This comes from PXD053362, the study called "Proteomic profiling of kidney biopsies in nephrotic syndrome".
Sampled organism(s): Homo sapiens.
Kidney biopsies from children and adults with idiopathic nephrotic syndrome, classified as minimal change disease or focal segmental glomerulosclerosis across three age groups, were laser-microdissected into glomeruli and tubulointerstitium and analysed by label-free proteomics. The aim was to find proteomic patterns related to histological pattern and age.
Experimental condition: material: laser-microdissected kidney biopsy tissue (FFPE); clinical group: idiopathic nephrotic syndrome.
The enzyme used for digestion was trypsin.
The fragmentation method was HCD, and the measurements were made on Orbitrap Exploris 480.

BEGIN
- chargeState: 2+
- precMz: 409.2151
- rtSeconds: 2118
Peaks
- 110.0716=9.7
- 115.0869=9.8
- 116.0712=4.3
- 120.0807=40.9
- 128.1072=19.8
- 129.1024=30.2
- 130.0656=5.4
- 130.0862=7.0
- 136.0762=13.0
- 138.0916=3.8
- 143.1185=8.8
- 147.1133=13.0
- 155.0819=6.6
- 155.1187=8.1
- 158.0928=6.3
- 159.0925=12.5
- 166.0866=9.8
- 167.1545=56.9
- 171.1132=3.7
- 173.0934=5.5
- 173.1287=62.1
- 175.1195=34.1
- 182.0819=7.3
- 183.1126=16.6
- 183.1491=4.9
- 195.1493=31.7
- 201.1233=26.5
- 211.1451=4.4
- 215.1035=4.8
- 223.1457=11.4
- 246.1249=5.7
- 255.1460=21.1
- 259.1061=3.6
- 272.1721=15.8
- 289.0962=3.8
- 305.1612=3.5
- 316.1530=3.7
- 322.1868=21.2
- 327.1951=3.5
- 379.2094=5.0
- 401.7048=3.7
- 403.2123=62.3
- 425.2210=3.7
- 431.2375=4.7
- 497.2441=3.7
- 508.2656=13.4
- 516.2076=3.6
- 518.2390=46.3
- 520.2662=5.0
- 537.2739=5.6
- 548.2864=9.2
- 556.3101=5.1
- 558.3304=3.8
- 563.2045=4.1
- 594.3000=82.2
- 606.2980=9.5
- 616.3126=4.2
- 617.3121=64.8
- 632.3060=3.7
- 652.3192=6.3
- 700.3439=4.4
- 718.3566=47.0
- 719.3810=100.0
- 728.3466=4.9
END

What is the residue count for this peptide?
The peptide has 7 residues.

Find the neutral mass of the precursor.
Computed: 816.416 Da. Method: (m/z − 1.00728) × 2.

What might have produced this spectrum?
VTVDMPR (firm)

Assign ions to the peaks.
158.0928 [y1-NH3]; 173.1287 [a2]; 175.1195 [y1]; 183.1126 [b2-H2O]; 201.1233 [b2]; 255.1460 [y2-NH3]; 272.1721 [y2]; 316.1530 [TVD internal]; 403.2123 [y3]; 518.2390 [y4]; 617.3121 [y5]; 700.3439 [y6-H2O]; 718.3566 [y6]

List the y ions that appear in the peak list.
y1, y2, y3, y4, y5 and y6.

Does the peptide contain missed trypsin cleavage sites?
There are none.

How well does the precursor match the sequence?
Against the calculated m/z of 409.2155, the error is -0.9 ppm.